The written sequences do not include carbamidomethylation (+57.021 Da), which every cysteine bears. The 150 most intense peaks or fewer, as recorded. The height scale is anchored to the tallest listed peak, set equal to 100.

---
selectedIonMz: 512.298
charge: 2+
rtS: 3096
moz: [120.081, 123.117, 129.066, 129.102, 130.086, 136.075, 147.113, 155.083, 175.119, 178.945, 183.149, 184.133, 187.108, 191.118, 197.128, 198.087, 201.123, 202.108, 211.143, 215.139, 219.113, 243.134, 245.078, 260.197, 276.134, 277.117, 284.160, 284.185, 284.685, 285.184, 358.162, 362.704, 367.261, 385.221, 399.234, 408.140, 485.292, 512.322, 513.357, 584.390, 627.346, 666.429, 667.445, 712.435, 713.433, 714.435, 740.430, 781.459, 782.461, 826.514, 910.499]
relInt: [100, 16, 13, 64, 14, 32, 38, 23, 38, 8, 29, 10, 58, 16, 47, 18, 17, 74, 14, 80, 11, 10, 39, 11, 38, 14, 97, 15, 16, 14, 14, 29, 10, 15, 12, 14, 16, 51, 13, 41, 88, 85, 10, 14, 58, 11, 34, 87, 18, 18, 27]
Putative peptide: LEDLRIPPA
Probability correct: 99%
Modifications: none
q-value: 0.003
Peak annotations: 284.16: y3; 627.35: b5; 781.46: y7; 666.43: y6; 215.14: a2; 187.11: y2; 740.43: b6; 910.50: y8; 782.46: y7 13C; 385.22: internal DLR; 358.16: b3; 712.44: a6; 243.13: b2

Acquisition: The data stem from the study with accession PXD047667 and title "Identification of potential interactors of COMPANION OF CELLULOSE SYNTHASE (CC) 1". The sample originates from Arabidopsis thaliana. Sample conditions: material: seedlings; time: 10 days growth; medium: liquid half-strength Murashige and Skoog with 1% sucrose; extract: microsomal fraction, anti-GFP immunoprecipitation. enzyme=trypsin. Measured on Q Exactive HF (HCD).